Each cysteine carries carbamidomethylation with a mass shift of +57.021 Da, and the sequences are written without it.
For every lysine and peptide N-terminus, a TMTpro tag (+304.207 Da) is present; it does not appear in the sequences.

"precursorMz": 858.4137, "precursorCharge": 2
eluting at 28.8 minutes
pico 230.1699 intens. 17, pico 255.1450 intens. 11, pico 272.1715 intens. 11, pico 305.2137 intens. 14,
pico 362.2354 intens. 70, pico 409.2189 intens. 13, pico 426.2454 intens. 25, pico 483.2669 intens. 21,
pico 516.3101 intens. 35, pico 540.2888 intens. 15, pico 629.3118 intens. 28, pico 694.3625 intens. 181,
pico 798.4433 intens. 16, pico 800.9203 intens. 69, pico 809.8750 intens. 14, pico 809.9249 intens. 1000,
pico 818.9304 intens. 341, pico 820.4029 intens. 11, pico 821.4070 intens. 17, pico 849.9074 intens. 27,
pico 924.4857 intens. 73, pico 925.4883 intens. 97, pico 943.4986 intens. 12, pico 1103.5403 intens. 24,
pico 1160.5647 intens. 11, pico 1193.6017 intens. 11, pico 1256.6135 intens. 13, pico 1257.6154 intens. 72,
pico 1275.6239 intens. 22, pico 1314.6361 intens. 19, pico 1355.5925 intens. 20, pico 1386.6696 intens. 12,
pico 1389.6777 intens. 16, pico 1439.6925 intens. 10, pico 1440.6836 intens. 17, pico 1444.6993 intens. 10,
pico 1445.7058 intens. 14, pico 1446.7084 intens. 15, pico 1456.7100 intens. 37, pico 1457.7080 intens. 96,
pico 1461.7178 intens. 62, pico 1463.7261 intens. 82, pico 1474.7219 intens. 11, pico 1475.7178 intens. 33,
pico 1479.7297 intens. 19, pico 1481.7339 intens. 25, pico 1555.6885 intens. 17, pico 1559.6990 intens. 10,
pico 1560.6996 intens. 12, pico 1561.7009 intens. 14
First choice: GPGPGQGS[+79.9663]PGGGPGPR, high, 99%
PTMs: phosphorylation on S8 | Error: +0.9 ppm | Matched intensity: 18% | Protein's organism: Homo sapiens | Precursor neutral mass: 1714.813 Da | Order not shown by the fragments: P2-G3, P4-Q6, G7-S8, P9-G10, P13-G14, P15-R16
Peaks accounted for:
mz,ion
255.1450,y2-NH3+
272.1715,y2+
305.2137,tag ion
362.2354,b1+
409.2189,y4-NH3+
426.2454,y4+
483.2669,y5+
516.3101,b3+
540.2888,y6+
694.3625,y8+
798.4433,b6+
820.4029,y10-H3PO4+
924.4857,b8-H3PO4+
1256.6135,y15-H3PO4+

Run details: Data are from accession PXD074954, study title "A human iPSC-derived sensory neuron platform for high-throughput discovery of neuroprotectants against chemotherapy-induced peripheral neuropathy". The sample is from Homo sapiens. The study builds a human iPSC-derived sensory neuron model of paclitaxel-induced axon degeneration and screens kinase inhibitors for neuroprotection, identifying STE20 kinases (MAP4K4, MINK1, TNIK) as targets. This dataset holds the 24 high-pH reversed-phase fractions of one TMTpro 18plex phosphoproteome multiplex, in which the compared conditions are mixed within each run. Proteolytic enzyme: trypsin. Measured on Orbitrap Ascend (HCD).